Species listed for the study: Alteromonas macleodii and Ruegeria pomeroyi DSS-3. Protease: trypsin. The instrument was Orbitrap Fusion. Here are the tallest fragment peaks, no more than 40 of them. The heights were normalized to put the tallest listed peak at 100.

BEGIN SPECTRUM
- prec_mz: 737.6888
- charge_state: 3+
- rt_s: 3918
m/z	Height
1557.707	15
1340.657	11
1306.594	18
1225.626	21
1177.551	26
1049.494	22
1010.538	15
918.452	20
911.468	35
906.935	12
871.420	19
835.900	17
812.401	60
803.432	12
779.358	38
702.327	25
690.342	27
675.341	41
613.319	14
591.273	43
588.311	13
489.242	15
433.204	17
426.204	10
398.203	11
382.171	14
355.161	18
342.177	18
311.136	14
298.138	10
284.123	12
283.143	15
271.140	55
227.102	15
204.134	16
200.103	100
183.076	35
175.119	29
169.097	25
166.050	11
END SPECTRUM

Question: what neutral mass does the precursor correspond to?
(m/z − 1.00728) × 3 = 2210.045 Da.

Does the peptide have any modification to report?
Yes. To be listed: carbamidomethylation on C9.

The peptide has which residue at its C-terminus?
Arginine, written R.

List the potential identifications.
AQAQAALGC(cam)DGGTVVHSVQADR [very high]

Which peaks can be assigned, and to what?
200.10: b2
812.40: y7
271.14: b3
675.34: y6
779.36: y15(2+)
183.08: b2-NH3
911.47: y8
175.12: y1
1225.63: y12
342.18: int. AQAA
835.90: y16(2+)
1557.71: y15
489.24: y4
1010.54: y9
613.32: y12(2+)
382.17: b4-NH3
588.31: y5
906.94: y18(2+)
1340.66: y13
Probably co-isolated: APEGAMDIVGTGGDGK, 2+, precursor 737.84. Ions: b2 169.10, y2 204.13, b3 298.14, b4 355.16, y5 433.20, y7 591.27, y8 690.34, y10 918.45, y11 1049.49, y13 1177.55, y14 1306.59